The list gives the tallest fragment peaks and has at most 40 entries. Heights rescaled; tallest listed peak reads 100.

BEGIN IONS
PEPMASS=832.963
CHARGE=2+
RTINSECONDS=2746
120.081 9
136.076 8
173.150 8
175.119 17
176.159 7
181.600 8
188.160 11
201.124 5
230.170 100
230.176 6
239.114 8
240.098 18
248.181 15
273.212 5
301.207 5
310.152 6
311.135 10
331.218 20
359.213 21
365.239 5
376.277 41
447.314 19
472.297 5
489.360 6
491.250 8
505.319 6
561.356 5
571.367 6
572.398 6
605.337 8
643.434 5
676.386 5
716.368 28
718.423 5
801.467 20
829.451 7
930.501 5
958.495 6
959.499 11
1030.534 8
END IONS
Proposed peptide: (+229.16)-ELEDLEAM(+15.99)IK(+229.16)
Est. probability: 99%
Monoisotopic mass: 1663.9108 Da; Backbone bonds with an ion: 7 of 9; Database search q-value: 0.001; Species: Rattus norvegicus; Precursor neutral mass: 1663.911 Da; Stretches of unproven order: E3-D4, A7-M8
Ions assigned:
- intact tag, 230.170
- y_1, 376.277
- b_4, 716.368
- b_1, 359.213
- a_1, 331.218
- b_5, 829.451
- y_3-CH4SO, 572.398
- y_2, 489.360
- b_6, 958.495
- y_4-CH4SO, 643.434
- b_2, 472.297
- a_6, 930.501

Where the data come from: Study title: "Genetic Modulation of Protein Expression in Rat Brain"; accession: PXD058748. Sample origin: Rattus norvegicus. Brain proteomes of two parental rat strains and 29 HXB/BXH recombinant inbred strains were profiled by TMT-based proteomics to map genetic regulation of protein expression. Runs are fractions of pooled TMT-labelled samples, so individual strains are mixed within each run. Digestion protease: trypsin. The peptide ions were fragmented by HCD; the mass spectrometer was Orbitrap Fusion.